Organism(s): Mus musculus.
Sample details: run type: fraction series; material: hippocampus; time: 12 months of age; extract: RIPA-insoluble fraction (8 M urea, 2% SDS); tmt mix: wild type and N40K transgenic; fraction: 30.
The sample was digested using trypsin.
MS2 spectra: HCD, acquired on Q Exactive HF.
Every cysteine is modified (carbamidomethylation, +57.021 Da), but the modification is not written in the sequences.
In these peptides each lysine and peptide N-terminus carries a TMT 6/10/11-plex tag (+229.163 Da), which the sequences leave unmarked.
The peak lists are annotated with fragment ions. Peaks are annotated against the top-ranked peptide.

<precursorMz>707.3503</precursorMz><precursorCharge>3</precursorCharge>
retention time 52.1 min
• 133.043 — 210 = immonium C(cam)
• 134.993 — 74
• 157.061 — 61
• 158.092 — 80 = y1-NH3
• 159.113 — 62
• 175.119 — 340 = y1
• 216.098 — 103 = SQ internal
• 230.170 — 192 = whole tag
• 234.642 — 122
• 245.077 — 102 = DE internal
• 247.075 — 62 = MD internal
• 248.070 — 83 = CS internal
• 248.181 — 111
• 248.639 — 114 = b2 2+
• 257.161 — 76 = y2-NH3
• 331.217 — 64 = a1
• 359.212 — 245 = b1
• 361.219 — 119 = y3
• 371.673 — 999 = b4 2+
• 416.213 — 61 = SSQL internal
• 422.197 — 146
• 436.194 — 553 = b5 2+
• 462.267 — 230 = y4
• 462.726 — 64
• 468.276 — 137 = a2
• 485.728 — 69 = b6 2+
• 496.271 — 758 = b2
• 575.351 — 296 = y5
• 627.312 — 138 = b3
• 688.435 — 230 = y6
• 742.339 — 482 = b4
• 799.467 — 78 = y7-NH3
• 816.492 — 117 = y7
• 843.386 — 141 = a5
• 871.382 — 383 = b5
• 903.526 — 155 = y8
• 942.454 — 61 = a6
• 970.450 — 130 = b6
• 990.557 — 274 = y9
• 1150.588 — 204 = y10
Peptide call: EHMDEVCSSQLLTSVR (near certain, 99%)
Mods: only the fixed ones
Formula: C84[13C]4H147N24[15N]O31S2
Theoretical neutral mass: 2119.0241 Da
Precursor mass error: +2.4 ppm
Share of listed intensity explained: 92%
Backbone bonds with an ion: 14 of 15
Protein's organism: Mus musculus
Precursor neutral mass: 2119.029 Da